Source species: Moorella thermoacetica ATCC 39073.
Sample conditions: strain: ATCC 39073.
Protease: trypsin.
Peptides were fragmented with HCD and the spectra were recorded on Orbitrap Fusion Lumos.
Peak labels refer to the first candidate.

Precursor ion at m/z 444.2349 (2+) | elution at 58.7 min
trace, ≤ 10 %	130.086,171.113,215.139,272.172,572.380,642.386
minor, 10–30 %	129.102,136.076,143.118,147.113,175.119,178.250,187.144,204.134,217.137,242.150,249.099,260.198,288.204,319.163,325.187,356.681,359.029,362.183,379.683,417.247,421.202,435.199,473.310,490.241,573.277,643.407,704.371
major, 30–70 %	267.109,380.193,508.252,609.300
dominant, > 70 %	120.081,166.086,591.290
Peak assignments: 120.08 (F immonium); 166.09 (y_1); 187.14 (internal TL-CO); 215.14 (internal TL); 242.15 (internal LQ); 249.10 (b_2-H2O); 267.11 (b_2); 362.18 (b_3-H2O); 380.19 (b_3); 490.24 (b_4-H2O); 508.25 (b_4); 591.29 (b_5-H2O); 609.30 (b_5); 704.37 (b_6-H2O)
Proposed peptide: EHLQTLF [0.98]
PTMs: none
Calculated monoisotopic mass: 886.4549 Da
Intensity explained: 56%
Bond coverage: 5 of 6
Measured neutral mass: 886.455 Da
Stretches of unproven order: E1-H2